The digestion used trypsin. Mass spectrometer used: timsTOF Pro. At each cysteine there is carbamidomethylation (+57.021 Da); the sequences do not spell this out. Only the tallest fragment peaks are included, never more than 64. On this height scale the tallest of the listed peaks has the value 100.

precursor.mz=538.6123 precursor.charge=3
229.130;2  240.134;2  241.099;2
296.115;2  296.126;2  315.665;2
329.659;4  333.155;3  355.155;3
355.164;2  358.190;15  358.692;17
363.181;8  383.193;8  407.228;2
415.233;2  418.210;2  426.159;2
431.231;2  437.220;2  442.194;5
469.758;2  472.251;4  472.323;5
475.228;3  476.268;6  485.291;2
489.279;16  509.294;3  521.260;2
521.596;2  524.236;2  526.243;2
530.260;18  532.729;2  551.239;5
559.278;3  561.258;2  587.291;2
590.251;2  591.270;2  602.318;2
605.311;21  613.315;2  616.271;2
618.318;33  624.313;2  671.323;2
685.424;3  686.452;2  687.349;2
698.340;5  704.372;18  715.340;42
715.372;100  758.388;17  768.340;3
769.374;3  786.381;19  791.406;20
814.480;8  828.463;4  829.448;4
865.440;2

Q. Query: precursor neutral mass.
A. The value is 1612.815 Da, the product of (m/z − 1.00728) and 3.

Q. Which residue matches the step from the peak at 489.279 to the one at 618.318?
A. The observed gap, 129.039, agrees with the residue mass of glutamate (E), 129.043.

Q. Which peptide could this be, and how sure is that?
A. PVDAFQGALPESQVR
Assignment confidence: 99%
Next best: n/a

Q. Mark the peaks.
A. y4 (489.279), y5 (618.318), y6 (715.372), y6^2 (358.190), y7 (828.463), b4 (383.193), b5 (530.260), b7 (715.340), b8 (786.381), y4-NH3 (472.251), y6-NH3 (698.340), y9-H2O^2 (469.758), a7 (687.349), a8 (758.388), FQG internal (333.155), PESQ internal (442.194)

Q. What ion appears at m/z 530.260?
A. Peak at m/z 530.260, assigned b5: the first 5 residues (PVDAF), charge 1+.